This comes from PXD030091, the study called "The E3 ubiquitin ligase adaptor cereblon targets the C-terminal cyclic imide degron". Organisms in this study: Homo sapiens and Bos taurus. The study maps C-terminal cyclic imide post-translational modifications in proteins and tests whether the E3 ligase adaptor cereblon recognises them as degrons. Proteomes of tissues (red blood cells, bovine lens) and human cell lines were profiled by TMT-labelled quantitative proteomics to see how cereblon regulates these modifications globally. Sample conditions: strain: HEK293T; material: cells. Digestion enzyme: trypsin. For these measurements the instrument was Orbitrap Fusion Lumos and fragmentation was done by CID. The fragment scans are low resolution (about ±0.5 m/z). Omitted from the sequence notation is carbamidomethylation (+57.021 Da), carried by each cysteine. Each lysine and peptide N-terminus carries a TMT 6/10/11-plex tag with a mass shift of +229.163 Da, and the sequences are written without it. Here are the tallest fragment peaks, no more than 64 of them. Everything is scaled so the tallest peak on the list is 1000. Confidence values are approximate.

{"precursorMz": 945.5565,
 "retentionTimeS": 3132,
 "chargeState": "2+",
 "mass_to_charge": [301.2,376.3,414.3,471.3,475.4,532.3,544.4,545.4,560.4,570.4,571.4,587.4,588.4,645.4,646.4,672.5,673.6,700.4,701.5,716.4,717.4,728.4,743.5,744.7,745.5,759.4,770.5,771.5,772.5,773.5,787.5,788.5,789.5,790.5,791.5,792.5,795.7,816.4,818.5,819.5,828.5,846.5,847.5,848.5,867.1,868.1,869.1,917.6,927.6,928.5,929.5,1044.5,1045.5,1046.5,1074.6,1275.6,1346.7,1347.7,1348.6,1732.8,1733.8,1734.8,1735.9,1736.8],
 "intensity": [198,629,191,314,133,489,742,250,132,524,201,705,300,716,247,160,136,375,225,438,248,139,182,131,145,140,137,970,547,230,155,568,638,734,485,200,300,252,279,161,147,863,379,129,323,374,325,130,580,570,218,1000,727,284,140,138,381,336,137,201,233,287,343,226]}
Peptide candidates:
1. ATSKPMGGSAPAK | 0.99
Modified residues: only the fixed ones
Chemical formula: C74[13C]12H147N18[15N]3O23S
Calculated mass: 1889.1013 Da
Precursor mass error: -1.5 ppm
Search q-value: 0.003
Source protein: Cytoskeleton-associated protein 5 (CKAP5, Q14008)
Position in protein: 1090-1102
Protein's organism: Homo sapiens
Neutral mass: 1889.098 Da
Fragment annotation:
301.2  b1
376.3  y1
471.3  b3-H2O
544.4  y3
545.4  y3 isotope
759.4  y6
795.7  y12²⁺
816.4  y7
818.5  a4
828.5  b4-H2O
846.5  b4
847.5  b4 isotope
1044.5  y9
1045.5  y9 isotope
1074.6  b6
1275.6  b9
1346.7  b10
1347.7  b10 isotope